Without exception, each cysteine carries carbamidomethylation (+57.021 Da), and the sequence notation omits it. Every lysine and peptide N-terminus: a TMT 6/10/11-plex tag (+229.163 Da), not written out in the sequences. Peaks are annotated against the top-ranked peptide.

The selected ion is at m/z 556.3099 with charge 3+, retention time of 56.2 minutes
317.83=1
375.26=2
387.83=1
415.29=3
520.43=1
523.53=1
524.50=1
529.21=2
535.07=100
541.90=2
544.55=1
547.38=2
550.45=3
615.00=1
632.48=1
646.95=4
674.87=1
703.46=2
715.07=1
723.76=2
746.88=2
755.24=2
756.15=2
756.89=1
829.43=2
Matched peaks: 646.95 b(9)++, 746.88 b(11)++ +LS, 550.45 parent-H2O+++
Candidate: FTRPLTM(ox)AELSR
How sure: probable, 90%
Other contenders: -
Modifications: oxidation on M7 | Calculated mass: 1665.9075 Da | Explained intensity: 6% | Bond coverage: 2 of 11 | Protein's organism: Homo sapiens | Stretches of unproven order: F1-E9, L10-S11

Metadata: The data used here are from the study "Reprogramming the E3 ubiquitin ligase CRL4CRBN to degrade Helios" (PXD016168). The sample was prepared from Homo sapiens. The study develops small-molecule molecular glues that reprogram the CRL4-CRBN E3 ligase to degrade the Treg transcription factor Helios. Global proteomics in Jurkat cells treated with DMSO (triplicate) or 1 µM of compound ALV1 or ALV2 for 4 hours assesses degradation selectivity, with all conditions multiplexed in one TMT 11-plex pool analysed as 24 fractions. Recorded for this sample: run type: fraction series; strain: Jurkat; material: cells; health: T-cell acute lymphoblastic leukemia cell line; time: 4 hours; tmt channels: vehicle (DMSO) x3, ALV1 1 µM, ALV2 1 µM; fraction: 17. Proteolytic enzyme: trypsin. The fragmentation method was CID, and the measurements were made on Orbitrap Fusion Lumos. Fragment tolerance: 0.5 m/z.